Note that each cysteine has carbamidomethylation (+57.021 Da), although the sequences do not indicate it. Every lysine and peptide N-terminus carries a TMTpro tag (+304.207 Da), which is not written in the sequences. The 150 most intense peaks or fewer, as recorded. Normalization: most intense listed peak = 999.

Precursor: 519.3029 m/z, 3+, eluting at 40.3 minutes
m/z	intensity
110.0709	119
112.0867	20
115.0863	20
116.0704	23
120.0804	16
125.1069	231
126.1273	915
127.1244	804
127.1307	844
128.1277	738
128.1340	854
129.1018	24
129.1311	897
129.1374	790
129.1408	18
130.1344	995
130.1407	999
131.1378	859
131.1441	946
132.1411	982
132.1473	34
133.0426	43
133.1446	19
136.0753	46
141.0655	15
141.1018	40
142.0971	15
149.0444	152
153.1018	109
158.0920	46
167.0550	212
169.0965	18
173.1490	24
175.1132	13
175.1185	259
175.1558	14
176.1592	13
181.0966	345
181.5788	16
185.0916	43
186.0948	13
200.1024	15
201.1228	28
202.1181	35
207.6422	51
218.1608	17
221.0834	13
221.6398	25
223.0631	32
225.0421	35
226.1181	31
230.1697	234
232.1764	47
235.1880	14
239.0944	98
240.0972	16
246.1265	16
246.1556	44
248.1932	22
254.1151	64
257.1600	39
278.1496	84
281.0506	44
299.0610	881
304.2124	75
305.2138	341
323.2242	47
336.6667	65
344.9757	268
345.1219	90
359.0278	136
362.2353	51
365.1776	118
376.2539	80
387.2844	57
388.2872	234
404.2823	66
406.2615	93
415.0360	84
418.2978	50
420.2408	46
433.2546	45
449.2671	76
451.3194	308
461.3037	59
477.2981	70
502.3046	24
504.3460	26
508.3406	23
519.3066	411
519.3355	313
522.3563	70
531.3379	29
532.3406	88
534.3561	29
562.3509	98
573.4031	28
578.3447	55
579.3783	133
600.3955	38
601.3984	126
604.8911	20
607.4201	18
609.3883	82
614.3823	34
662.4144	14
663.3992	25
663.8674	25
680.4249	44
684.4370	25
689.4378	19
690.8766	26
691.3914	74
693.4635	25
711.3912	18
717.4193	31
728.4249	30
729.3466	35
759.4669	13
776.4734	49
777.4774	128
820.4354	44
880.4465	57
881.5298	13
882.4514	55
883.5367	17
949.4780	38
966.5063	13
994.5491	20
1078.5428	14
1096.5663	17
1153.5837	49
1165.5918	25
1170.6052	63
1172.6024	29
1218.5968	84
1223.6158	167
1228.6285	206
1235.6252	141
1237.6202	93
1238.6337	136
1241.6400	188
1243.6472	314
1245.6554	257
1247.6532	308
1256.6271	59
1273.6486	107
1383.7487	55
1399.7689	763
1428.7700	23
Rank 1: GSLEEEKR, strong, 90%
Chemical formula: C54[13C]14H116N14[15N]4O22 | Calculated monoisotopic mass: 1554.8863 Da | Share of listed intensity explained: 53% | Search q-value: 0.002 | Source protein: Nuclear mitotic apparatus protein 1 (Numa1, E9Q7G0) | Position in protein: 710-717
Assignments:
* 112.0867 = imm(R-NH3)
* 126.1273 = reporter ion
* 127.1244 = reporter ion
* 127.1307 = reporter ion
* 128.1277 = reporter ion
* 128.1340 = reporter ion
* 129.1311 = reporter ion
* 129.1374 = reporter ion
* 129.1408 = reporter ion
* 130.1344 = reporter ion
* 130.1407 = reporter ion
* 131.1378 = reporter ion
* 131.1441 = reporter ion
* 132.1411 = reporter ion
* 132.1473 = reporter ion
* 133.1446 = reporter ion
* 158.0920 = y1-NH3
* 175.1185 = y1
* 304.2124 = y2^2
* 305.2138 = tag ion
* 362.2353 = b1
* 433.2546 = y4^2
* 449.2671 = b2
* 534.3561 = a3
* 562.3509 = b3
* 607.4201 = y2
* 663.3992 = a4
* 691.3914 = b4
* 820.4354 = b5
* 949.4780 = b6
* 994.5491 = y5

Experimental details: Organism of origin: Mus musculus. Proteins were digested with trypsin. Data were collected on Orbitrap Fusion Lumos.